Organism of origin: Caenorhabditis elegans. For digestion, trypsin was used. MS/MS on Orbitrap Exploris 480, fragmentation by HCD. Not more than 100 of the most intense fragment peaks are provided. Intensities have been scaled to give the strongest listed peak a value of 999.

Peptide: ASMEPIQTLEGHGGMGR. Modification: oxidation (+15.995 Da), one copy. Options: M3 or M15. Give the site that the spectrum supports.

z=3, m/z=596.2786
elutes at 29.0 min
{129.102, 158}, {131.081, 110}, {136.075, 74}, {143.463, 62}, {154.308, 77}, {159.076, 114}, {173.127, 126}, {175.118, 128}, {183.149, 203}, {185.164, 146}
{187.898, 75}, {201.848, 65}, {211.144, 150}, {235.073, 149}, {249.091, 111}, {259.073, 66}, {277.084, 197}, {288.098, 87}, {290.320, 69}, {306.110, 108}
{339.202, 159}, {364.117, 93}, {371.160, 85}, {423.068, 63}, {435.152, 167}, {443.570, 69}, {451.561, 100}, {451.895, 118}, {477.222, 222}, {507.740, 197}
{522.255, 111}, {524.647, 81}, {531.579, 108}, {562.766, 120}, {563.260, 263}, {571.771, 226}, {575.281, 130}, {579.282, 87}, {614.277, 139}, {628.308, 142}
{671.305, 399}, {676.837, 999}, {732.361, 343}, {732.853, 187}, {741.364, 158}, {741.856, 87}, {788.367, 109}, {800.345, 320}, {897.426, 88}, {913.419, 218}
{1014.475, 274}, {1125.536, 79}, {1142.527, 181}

The peptide is ASM[Oxidation]EPIQTLEGHGGMGR; the site is M3. Localization to M3 is in line with y7 at 671.305, y13^2+ at 676.837 and y8 at 800.345; localization to M15 is not.

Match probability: 99%
Ions assigned: y13^2+ at 676.837; y7 at 671.305; y14-H2O^2+ at 732.361; y8 at 800.345; y10 at 1014.475; y11-NH3^2+ at 563.260; y11^2+ at 571.771; y5 at 477.222; y9 at 913.419; int PI-CO at 183.149; int M[Oxidation]E at 277.084; y10^2+ at 507.740; y14-NH3^2+ at 732.853; y11 at 1142.527; b4 at 435.152; int PIQ at 339.202; y14^2+ at 741.364; int PI at 211.144; int SM[Oxidation] at 235.073; y12^2+ at 628.308; y6 at 614.277; y1 at 175.118; y11-H2O^2+ at 562.766; b2 at 159.076; int M[Oxidation]E-CO at 249.091; a2 at 131.081; b3 at 306.110; int SM[Oxidation]E at 364.117; b3-H2O at 288.098; int M[Oxidation]E-H2O at 259.073